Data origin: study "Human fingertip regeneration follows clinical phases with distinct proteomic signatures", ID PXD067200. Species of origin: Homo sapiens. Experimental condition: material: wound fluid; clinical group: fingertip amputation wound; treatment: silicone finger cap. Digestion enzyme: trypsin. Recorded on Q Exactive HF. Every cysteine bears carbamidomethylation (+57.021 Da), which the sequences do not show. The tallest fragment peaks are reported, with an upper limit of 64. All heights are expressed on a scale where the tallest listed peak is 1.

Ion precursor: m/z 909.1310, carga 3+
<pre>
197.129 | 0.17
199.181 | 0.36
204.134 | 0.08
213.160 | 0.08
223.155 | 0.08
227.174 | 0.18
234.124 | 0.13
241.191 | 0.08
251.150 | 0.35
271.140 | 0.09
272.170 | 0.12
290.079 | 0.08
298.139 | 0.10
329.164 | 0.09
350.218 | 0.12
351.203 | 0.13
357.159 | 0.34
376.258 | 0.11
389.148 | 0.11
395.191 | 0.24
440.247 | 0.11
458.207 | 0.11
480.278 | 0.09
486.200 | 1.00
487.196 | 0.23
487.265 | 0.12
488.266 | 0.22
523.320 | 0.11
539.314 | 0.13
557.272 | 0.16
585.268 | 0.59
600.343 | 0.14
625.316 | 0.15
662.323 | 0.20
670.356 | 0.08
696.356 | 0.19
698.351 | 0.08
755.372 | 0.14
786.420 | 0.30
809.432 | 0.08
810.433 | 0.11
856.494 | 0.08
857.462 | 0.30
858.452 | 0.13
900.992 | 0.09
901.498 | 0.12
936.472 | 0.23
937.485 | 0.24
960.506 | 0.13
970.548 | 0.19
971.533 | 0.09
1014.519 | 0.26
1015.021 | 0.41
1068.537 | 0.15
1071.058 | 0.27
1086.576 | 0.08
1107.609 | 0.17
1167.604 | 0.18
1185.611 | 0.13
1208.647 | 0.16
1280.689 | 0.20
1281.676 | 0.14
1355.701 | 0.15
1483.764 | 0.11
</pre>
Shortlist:
  [+26.0157]-LGCEVLGVSVDSQFTHLAWINTPR | 90%
Calculated monoisotopic mass: 2724.3694 Da
Error: +0.7 ppm
Explained intensity: 56%
Bond coverage: 17 of 23
Source protein: Peroxiredoxin-2 (PRDX2, P32119)
Protein positions: 68-91
Protein's organism: Homo sapiens
Measured neutral mass: 2724.371 Da
Residues whose order the peaks leave open: L1-G2, S9-S12, N21-T22, P23-R24
Peaks accounted for:
m/z 272.170: y(2) +PR
m/z 487.265: y(4) +NT
m/z 600.343: y(5) +I
m/z 786.420: y(6) +W
m/z 857.462: y(7) +A
m/z 970.548: y(8) +L
m/z 1107.609: y(9) +H
m/z 1208.647: y(10) +T
m/z 1355.701: y(11) +F
m/z 1483.764: y(12) +Q
m/z 936.472: y(16)^2
m/z 1014.519: y(18)^2 +GV
m/z 1071.058: y(19)^2 +L
m/z 197.129: b(2) +[+26.0157]-LG
m/z 357.159: b(3) +C
m/z 486.200: b(4) +E
m/z 585.268: b(5) +V
m/z 698.351: b(6) +L
m/z 755.372: b(7) +G
m/z 329.164: a(3)
m/z 458.207: a(4)
m/z 557.272: a(5)
m/z 670.356: a(6)
m/z 213.160: internal VL
m/z 223.155: internal HL-CO
m/z 251.150: internal HL
m/z 290.079: internal CE
m/z 389.148: internal CEV
m/z 1015.021: y(18)^2 M+1